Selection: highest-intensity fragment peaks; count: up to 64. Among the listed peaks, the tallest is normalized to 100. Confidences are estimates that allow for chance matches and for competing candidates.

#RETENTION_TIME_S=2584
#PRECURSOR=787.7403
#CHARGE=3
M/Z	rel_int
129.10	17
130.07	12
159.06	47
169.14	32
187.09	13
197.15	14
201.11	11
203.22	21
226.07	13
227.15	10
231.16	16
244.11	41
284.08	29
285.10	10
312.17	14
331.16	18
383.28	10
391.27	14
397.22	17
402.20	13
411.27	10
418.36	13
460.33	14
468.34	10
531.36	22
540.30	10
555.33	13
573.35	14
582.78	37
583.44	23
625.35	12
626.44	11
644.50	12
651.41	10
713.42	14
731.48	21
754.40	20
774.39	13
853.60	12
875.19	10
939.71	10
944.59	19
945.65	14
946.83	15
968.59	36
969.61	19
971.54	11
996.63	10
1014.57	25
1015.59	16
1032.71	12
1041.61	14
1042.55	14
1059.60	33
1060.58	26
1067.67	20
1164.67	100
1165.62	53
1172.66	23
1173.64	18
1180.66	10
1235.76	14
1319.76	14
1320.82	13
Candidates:
1. VSGSAPISVGWFLDGNEIISSPK via the M+1 peak	60%
2. VSGSAPISVGWFLDGN(+0.98)EIISSPK	20%
A deamidated peptide is hard to tell from a heavier isotope of the unmodified one.
Observed mass: 2360.199 Da (M+1 peak)
Fragment annotation, assuming the first:
129.10  y1-H2O
159.06  immonium W
169.14  b2-H2O
187.09  b2
244.11  b3 or y2
331.16  b4 or y3
402.20  b5
418.36  y4
531.36  y5
644.50  y6
651.41  b13^2 or y12-H2O^2
875.19  y16^2
944.59  y9
945.65  y9 isotope
1041.61  b11
1042.55  y10-NH3
1172.66  y11
1173.64  y11 isotope
1319.76  y12
1320.82  y12 isotope

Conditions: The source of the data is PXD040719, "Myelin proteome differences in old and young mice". The analysed material came from Mus musculus. Recorded for this sample: strain: C57BL/6J; material: sciatic nerve myelin fraction (pooled nerves); extract: myelin isolated by sucrose gradient ultracentrifugation. Peptides were produced with trypsin as the protease. MS instrument: Orbitrap Fusion Lumos | fragmentation: HCD. Fragment masses are of low resolution, good to about 0.5 m/z.